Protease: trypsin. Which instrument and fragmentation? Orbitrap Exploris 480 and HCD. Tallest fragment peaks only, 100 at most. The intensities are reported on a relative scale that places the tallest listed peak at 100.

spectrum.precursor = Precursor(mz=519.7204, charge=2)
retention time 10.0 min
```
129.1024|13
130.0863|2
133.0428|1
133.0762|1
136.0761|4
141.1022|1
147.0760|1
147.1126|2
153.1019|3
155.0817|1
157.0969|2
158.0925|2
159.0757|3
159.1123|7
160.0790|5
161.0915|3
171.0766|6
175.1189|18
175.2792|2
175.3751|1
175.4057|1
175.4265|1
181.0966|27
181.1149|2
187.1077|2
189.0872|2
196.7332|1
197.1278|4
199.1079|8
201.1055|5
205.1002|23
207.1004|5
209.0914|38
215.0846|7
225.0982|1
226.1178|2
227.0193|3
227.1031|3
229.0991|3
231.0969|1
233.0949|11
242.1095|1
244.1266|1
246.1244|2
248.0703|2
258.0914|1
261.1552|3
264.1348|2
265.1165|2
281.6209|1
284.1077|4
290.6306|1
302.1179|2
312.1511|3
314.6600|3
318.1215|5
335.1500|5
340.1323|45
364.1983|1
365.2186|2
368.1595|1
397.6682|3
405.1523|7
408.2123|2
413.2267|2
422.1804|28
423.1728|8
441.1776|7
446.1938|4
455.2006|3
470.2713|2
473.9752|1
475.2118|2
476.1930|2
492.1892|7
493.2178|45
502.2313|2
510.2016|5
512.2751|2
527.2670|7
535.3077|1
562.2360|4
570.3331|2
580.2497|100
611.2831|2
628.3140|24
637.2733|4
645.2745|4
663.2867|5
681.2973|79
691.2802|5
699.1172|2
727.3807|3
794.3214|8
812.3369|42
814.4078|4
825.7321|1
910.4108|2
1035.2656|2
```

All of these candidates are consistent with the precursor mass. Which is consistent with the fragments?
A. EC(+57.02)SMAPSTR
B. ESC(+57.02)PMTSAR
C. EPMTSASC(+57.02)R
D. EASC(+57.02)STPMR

C, that is, EPMTSASC(+57.02)R.

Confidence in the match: confident, 99%
Explained peaks:
ion	m/z
y(5)	580.2497
y(6)	681.2973
y(4)	493.2178
b(3)-H2O	340.1323
y(7)	812.3369
b(2)-H2O	209.0914
y(3)	422.1804
internal MT-CO	205.1002
y(1)	175.1189
internal MT	233.0949
a(2)	199.1079
y(7)-H2O	794.3214
b(4)-H2O	441.1776
internal MT-H2O	215.0846
y(3)-NH3	405.1523
internal TS-H2O	171.0766
y(2)-NH3	318.1215
internal PM-CO	201.1055
y(6)-H2O	663.2867
y(2)	335.1500
y(5)-H2O	562.2360
y(8)-H2O²⁺	446.1938
y(7)-H2O²⁺	397.6682
y(8)²⁺	455.2006
internal PM	229.0991
internal TS-CO	161.0915
b(2)	227.1031
internal SA	159.0757
internal SC(+57.02)	248.0703
internal TS	189.0872
y(1)-NH3	158.0925
y(4)-H2O	475.2118
y(4)-NH3	476.1930
imm. C(cam)	133.0428
y(5)-H2O²⁺	281.6209
y(5)²⁺	290.6306